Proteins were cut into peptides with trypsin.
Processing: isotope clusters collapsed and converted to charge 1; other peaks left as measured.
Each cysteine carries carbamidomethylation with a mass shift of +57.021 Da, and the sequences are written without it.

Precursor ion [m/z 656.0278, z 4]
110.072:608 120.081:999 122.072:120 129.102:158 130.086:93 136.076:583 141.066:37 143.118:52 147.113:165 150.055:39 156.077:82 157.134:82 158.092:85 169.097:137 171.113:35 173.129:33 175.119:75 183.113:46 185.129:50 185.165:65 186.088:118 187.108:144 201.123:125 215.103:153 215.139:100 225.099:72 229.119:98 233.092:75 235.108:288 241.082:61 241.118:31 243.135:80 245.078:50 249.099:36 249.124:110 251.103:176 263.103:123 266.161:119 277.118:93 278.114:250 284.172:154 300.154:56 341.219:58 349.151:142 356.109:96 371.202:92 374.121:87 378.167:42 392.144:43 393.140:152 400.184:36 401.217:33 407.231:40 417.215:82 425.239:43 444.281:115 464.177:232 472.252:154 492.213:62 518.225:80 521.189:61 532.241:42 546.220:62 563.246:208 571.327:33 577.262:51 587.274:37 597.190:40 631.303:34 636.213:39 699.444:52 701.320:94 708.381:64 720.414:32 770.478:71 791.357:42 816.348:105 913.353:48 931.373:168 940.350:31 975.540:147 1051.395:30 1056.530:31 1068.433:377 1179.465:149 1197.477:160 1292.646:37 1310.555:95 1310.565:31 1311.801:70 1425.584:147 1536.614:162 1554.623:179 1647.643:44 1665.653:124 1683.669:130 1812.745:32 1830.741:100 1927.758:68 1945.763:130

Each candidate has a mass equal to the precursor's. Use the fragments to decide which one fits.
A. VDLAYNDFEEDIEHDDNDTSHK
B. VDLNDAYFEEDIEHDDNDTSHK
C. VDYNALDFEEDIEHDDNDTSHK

(C)

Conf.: confident
Marked peaks: 147.113 -> y1, 284.172 -> y2, 371.202 -> y3, 472.252 -> y4, 587.274 -> y5, 701.320 -> y6, 816.348 -> y7, 931.373 -> y8, 1068.433 -> y9, 1197.477 -> y10, 1310.565 -> y11, 1425.584 -> y12, 1554.623 -> y13, 1683.669 -> y14, 1830.741 -> y15, 1945.763 -> y16, 215.103 -> b2, 378.167 -> b3, 492.213 -> b4, 563.246 -> b5, 791.357 -> b7, 129.102 -> y1-H2O, 130.086 -> y1-NH3, 266.161 -> y2-H2O, 1665.653 -> y14-H2O, 1812.745 -> y15-H2O, 1927.758 -> y16-H2O, 546.220 -> b5-NH3, 187.108 -> a2, 157.134 -> internal-AL-CO, 158.092 -> internal-NA-CO, 185.129 -> internal-AL, 186.088 -> internal-NA, 201.123 -> internal-LD-CO, 215.139 -> internal-IE-CO, 225.099 -> internal-SH, 229.119 -> internal-LD, 235.108 -> internal-DF-CO, 243.135 -> internal-IE, 245.078 -> internal-ED, 249.124 -> internal-FE-CO, 263.103 -> internal-DF, 277.118 -> internal-FE, 278.114 -> internal-YN, 300.154 -> internal-ALD, 349.151 -> internal-YNA, 356.109 -> internal-EED-H2O, 374.121 -> internal-EED, 392.144 -> internal-DFE, 393.140 -> internal-DYN, 464.177 -> internal-DYNA, 521.189 -> internal-DFEE, 110.072 -> imm. H, 120.081 -> imm. F, 136.076 -> imm. Y